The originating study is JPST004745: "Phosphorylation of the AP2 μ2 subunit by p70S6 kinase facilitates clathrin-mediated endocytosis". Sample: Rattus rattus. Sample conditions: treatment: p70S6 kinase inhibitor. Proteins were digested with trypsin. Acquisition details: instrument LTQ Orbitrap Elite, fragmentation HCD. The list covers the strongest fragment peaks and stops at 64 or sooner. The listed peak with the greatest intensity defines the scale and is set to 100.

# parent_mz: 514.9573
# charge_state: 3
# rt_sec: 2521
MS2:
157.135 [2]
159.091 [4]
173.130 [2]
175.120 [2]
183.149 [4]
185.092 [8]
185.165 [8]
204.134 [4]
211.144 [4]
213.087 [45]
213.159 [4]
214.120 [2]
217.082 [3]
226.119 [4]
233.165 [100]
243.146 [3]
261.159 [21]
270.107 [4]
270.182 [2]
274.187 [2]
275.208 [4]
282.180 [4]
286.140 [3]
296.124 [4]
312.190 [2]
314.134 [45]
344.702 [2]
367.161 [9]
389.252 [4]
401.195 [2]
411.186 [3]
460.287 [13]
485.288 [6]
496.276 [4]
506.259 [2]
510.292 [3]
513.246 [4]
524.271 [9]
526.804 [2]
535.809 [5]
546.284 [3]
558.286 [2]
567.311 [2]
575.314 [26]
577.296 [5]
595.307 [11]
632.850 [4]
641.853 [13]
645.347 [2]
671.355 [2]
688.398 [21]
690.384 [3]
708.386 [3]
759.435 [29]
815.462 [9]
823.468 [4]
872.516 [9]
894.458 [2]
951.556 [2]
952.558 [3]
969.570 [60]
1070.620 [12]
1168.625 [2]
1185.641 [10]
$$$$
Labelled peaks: y2 (275.208), y3 (389.252), y4 (460.287), y10 (1070.620), y10^2 (535.809), y11 (1185.641), y12^2 (641.853), b2 (261.159), y10-18^2 (526.804), y11-17 (1168.625), y12-18^2 (632.850), b2-18 (243.146), a2 (233.165)
Likeliest peptide: LFPDAP(ox)LALEANKK, 0.35 / another sequence or form, 0.65
Neutral mass: 1541.850 Da